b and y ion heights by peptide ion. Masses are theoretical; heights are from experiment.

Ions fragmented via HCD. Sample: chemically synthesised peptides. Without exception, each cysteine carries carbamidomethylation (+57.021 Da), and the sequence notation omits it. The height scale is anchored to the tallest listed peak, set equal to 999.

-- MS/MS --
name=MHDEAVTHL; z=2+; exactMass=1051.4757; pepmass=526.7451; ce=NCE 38
132.102 30 <y1>,
269.107 999 <b2>,
269.161 749 <y2>,
370.208 340 <y3>,
384.134 190 <b3>,
461.225 230 <y8^2+>,
469.277 60 <y4>,
513.176 120 <b4>,
540.314 70 <y5>,
584.213 240 <b5>,
669.357 90 <y6>,
683.282 140 <b6>,
784.384 230 <y7>,
921.442 50 <y8>

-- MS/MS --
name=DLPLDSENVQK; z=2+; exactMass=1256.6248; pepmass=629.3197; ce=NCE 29
147.113 30 <y1>,
229.118 40 <b2>,
275.171 20 <y2>,
326.171 70 <b3>,
488.283 20 <y4>,
515.264 999 <y9^2+>,
617.325 10 <y5>,
704.357 50 <y6>,
819.384 190 <y7>,
932.468 90 <y8>,
1029.521 130 <y9>

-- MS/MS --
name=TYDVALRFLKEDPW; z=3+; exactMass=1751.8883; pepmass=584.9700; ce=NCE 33
205.097 69 <y1>,
265.118 125 <b2>,
302.150 999 <y2>,
380.145 83 <b3>,
417.177 83 <y3>,
602.330 14 <y9^2+>,
637.848 69 <y10^2+>,
674.314 28 <y5>,
687.382 97 <y11^2+>,
744.896 347 <y12^2+>,
826.428 69 <y13^2+>

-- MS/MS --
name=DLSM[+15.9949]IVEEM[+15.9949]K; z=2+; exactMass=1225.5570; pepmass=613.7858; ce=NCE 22
147.113 90 <y1>,
229.118 300 <b2>,
294.148 100 <y2>,
316.150 120 <b3>,
423.191 180 <y3>,
456.214 110 <y7^2+>,
463.186 190 <b4>,
499.730 999 <y8^2+>,
552.233 490 <y4>,
556.272 70 <y9^2+>,
576.270 270 <b5>,
651.302 599 <y5>,
675.338 200 <b6>,
764.386 380 <y6>,
804.381 80 <b7>,
911.421 200 <y7>,
933.423 40 <b8>,
998.453 490 <y8>,
1080.459 50 <b9>

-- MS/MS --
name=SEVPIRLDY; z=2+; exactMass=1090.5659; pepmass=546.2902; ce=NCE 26
182.081 30 <y1>,
217.082 699 <b2>,
297.108 10 <y2>,
316.150 190 <b3>,
388.719 320 <y6^2+>,
438.253 150 <y7^2+>,
566.293 20 <y4>,
679.377 20 <y5>,
776.430 999 <y6>,
875.499 140 <y7>,
910.499 20 <b8>